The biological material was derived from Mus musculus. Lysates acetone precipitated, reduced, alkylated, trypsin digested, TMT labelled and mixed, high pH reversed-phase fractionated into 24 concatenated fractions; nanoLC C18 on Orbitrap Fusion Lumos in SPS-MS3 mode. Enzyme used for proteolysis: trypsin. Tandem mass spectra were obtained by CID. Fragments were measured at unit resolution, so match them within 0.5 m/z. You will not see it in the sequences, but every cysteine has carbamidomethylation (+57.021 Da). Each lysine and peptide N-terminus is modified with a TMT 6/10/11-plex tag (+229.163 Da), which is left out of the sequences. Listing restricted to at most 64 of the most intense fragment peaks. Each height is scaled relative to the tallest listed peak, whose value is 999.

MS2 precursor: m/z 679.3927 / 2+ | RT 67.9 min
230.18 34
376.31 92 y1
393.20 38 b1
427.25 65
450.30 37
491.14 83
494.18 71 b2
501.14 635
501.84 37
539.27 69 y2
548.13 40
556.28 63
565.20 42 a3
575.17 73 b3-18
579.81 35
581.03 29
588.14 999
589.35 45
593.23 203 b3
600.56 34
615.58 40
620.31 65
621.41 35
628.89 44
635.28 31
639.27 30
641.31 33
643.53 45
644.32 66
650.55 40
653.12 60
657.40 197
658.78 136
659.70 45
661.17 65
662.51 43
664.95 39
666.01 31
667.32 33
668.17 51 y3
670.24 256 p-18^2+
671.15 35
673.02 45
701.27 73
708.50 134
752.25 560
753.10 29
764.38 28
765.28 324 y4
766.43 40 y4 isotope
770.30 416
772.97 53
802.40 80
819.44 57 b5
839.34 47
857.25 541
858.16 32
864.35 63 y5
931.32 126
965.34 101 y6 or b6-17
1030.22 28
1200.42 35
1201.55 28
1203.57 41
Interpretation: YTVPEYK (prob. 98%)
Mods: only the fixed ones
Chemical formula: C59[13C]8H102N10[15N]2O17
Precursor error: +1.0 ppm
Share of listed intensity explained: 21%
Cleavages seen: 6 of 6
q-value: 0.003
Source protein: Guanine nucleotide-binding protein-like 3 (Gnl3, Q8CI11)
Protein positions: 348-354
Taxon: Mus musculus
Precursor neutral mass: 1356.771 Da